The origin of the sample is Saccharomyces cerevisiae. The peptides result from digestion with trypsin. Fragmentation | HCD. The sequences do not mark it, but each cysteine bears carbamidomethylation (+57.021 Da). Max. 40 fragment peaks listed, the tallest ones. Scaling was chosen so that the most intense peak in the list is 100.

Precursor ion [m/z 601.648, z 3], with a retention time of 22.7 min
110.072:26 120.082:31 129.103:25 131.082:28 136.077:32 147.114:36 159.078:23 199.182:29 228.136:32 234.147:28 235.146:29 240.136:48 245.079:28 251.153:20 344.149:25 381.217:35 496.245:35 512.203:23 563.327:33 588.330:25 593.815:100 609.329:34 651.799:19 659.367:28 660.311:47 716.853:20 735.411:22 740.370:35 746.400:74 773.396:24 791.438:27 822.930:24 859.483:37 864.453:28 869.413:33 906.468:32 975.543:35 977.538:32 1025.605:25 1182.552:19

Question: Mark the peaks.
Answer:
147.114  y1 +K
234.147  y2 +S
381.217  y3 +F
496.245  y4 +D
609.329  y5 +L
740.370  y6 +M
869.413  y7 +E
1182.552  y10 +NAQ
660.311  y11++ +H
716.853  y12++ +L
773.396  y13++ +L
822.930  y14++ +V
159.078  b2 +GT
129.103  y1-H2O
651.799  y11-NH3++
864.453  y15-H2O++
240.136  b3-H2O
131.082  a2
251.153  int LH
110.072  imm(H)
120.082  imm(F)

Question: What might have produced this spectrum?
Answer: GTVLLHNAQEMLDFSK
Confidence in the match: firm

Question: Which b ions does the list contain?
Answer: b2.

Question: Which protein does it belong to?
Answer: T-complex protein 1 subunit theta (CCT8, P47079), residues 263 to 278.